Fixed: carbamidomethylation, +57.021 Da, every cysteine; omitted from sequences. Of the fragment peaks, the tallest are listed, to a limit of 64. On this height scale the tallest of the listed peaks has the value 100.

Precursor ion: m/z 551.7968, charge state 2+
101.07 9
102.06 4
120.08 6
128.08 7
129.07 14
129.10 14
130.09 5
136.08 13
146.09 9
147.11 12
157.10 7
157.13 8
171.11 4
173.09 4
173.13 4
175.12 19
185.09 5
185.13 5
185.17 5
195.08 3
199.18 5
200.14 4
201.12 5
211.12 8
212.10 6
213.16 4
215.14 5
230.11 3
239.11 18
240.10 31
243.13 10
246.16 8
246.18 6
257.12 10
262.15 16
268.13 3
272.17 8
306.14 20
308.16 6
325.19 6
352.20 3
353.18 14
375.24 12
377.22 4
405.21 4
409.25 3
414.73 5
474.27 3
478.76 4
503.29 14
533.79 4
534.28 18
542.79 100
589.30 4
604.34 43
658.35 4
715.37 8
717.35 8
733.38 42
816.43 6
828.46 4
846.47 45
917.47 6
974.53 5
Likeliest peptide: QQLETQLSR (prob. 99%)
Modified residues: none
Chemical formula: C45H79N15O17
Theoretical neutral mass: 1101.5778 Da
Error: +1.1 ppm
Share of listed intensity explained: 63%
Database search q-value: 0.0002
Neutral mass: 1101.579 Da
Annotated peaks: {"175.12": "y1", "262.15": "y2", "375.24": "y3", "503.29": "y4", "604.34": "y5", "733.38": "y6", "846.47": "y7", "974.53": "y8", "257.12": "b2", "715.37": "y6-H2O", "828.46": "y7-H2O", "414.73": "y7-H2O(2+)", "478.76": "y8-H2O(2+)", "239.11": "b2-H2O", "240.10": "b2-NH3", "352.20": "b3-H2O", "353.18": "b3-NH3", "101.07": "a1", "542.79": "precursor-H2O(2+)", "173.13": "internal LS-CO", "201.12": "internal LS", "212.10": "internal TQ-H2O", "215.14": "internal LE-CO", "230.11": "internal TQ", "243.13": "internal LE", "102.06": "immonium E"}

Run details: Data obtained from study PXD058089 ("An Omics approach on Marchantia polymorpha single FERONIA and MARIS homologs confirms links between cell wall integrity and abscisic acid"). The sample was sourced from Marchantia polymorpha. Recorded for this sample: run type: fraction series; material: thallus with rhizoids; pooled conditions: Tak-1, Tak-2, Mpfer-1, Mpmri-1; extract: strong cation exchange fractionation; fraction: SCX fraction 5. The sample was digested using trypsin. Fragmentation was carried out by HCD, with Q Exactive Plus as the instrument.